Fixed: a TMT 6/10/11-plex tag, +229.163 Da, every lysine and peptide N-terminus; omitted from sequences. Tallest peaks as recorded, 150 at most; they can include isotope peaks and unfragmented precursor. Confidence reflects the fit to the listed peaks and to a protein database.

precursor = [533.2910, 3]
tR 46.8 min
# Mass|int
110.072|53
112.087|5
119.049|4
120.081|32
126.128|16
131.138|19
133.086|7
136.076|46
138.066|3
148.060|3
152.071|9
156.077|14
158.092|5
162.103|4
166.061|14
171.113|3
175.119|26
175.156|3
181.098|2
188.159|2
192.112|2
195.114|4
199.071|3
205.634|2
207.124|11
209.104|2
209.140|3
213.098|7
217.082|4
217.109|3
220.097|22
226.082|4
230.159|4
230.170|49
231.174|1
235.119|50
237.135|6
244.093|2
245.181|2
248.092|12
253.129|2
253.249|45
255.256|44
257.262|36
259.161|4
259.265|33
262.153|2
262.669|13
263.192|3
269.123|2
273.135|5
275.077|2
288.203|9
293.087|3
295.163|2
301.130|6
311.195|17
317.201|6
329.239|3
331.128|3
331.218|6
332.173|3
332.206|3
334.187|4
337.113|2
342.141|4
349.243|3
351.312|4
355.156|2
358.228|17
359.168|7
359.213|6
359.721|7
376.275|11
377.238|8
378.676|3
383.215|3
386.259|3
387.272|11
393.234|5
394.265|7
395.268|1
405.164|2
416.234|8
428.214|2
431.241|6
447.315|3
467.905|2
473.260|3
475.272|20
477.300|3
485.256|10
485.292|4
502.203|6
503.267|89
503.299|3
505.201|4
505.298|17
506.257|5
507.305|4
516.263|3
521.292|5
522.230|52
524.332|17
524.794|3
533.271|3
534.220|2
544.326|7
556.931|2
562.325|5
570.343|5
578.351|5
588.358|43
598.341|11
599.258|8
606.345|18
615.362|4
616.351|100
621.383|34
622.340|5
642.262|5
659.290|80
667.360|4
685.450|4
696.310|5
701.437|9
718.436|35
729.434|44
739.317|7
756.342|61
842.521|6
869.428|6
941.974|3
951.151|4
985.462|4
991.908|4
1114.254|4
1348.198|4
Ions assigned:
m/z 175.119: y1
m/z 262.153: y2
m/z 359.168: y3
m/z 522.230: y4
m/z 659.290: y5
m/z 756.342: y6
m/z 378.676: y6 2+
m/z 869.428: y7
m/z 359.213: b1
m/z 416.234: b2
m/z 503.267: b3
m/z 616.351: b4
m/z 729.434: b5
m/z 842.521: b6
m/z 158.092: y1-NH3
m/z 342.141: y3-NH3
m/z 505.201: y4-NH3
m/z 642.262: y5-NH3
m/z 739.317: y6-NH3
m/z 485.256: b3-H2O
m/z 598.341: b4-H2O
m/z 331.218: a1
m/z 475.272: a3
m/z 588.358: a4
m/z 701.437: a5
m/z 207.124: int(PH-CO)
m/z 235.119: int(PH)
m/z 273.135: int(HY-CO)
m/z 301.130: int(HY)
m/z 110.072: imm(H)
m/z 112.087: imm(R-NH3)
m/z 136.076: imm(Y)
m/z 230.170: tag ion
m/z 126.128: reporter
m/z 131.138: reporter
m/z 231.174: tag ion iso1
First choice: EGSLLLPHYN[Ammonia-loss]SR
Match confidence: unlikely, 35%
Close rivals: EGSILLPHYN[Ammonia-loss]SR (unlikely, 35%)
I/L variants: identical fragment masses.
Neutral mass: 1596.851 Da

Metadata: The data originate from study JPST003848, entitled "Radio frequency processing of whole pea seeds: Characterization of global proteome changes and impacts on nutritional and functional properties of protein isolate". The material is from Lathyrus oleraceus subsp. oleraceus. Yellow pea seeds were treated with radio frequency processing and the protein isolate was analysed by TMT-labelled global proteomics. Runs are fractions of two TMT plexes; the mixed conditions are labelled within each run. Recorded for this sample: material: seed protein isolate. Enzyme used for proteolysis: trypsin. Note that the instrument was Q Exactive.